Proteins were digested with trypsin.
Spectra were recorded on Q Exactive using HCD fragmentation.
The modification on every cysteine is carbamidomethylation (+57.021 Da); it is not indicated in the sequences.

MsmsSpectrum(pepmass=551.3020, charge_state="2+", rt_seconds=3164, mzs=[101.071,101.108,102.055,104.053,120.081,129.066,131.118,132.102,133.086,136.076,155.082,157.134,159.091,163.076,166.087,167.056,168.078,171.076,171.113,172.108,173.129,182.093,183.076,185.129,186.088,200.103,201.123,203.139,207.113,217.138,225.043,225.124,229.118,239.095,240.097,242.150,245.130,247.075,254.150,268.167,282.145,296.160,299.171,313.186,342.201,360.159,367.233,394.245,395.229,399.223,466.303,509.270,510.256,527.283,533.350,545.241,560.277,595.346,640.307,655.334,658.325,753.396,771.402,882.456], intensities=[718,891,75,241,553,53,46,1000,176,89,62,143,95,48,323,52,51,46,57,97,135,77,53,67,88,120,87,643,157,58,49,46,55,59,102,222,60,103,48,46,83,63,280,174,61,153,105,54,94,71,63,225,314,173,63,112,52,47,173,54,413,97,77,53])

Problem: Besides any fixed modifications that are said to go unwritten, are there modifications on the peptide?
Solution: Modifications to report: none.

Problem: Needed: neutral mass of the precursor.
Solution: The value is 1100.589 Da, the product of (m/z − 1.00728) and 2.

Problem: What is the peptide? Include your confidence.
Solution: QGLLDMLQAL (confidence 0.99)

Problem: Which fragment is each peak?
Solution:
132.102 y1
101.071 a1
203.139 y2
658.325 b6
510.256 b5-17
299.171 b3
104.053 immonium M
509.270 b5-18
242.150 internal LQ
313.186 y3-18
527.283 b5
640.307 b6-18
360.159 internal LDM
200.103 internal QA
247.075 internal DM
172.108 internal QA-28
753.396 b7-18
395.229 b4-17
186.088 b2
201.123 internal LD-28
282.145 b3-17
771.402 b7
399.223 internal GLLD
185.129 y2-18
342.201 internal LLD
245.130 internal ML
217.138 internal ML-28
171.113 internal GL
229.118 internal LD
394.245 b4-18
168.078 b2-18

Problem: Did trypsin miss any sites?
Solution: No site was missed.

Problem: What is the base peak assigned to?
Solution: That's y1 at m/z 132.102, in other words the last residue (L), charge 1+.

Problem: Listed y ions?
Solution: y1 and y2.